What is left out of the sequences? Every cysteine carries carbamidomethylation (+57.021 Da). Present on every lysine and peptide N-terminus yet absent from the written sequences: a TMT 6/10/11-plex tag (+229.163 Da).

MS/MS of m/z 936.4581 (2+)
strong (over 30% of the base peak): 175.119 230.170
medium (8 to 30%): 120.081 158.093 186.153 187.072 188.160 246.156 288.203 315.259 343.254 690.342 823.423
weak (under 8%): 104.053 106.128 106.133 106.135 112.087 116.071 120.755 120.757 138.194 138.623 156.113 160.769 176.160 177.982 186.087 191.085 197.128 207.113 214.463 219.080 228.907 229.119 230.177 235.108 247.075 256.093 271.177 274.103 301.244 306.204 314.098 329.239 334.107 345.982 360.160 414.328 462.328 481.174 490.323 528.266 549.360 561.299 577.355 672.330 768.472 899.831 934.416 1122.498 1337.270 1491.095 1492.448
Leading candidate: LFSMDLMDESGEIR, very strong, 99%
Modified residues: only the fixed ones
Formula: C77[13C]4H131N18[15N]O27S2
Error: +0.5 ppm
Cleavages seen: 8 of 13
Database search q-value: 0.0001
Protein: Replication protein A 70 kDa DNA-binding subunit (RPA1, Q24492)
Observed mass: 1870.902 Da
Order not shown by the fragments: M4-D5, L6-D8, S10-E12
Ions assigned: immonium M at 104.053, immonium R-17 at 112.087, immonium F at 120.081, y1-17 at 158.093, y1 at 175.119, whole tag at 230.170, int. ESG-18 at 256.093, y2-17 at 271.177, int. ESG at 274.103, y2 at 288.203, a1 at 315.259, int. SMD at 334.107, b1 at 343.254, int. MDL at 360.160, a2 at 462.328, int. FSMD at 481.174, b2 at 490.323, a3 at 549.360, y5 at 561.299, b3 at 577.355, y6-18 at 672.330, y6 at 690.342, b5 at 823.423

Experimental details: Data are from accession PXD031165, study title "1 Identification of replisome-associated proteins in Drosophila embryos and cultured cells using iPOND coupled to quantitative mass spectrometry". Sample organism: Drosophila melanogaster. Sample conditions: material: whole embryos; time: 3-5 h after egg laying (post-MZT); extract: iPOND streptavidin pull-down of EdU-labelled nascent chromatin; multiplexed conditions: EdU pulse and thymidine chase replicates. Proteolytic enzyme: trypsin. Fragmented by HCD.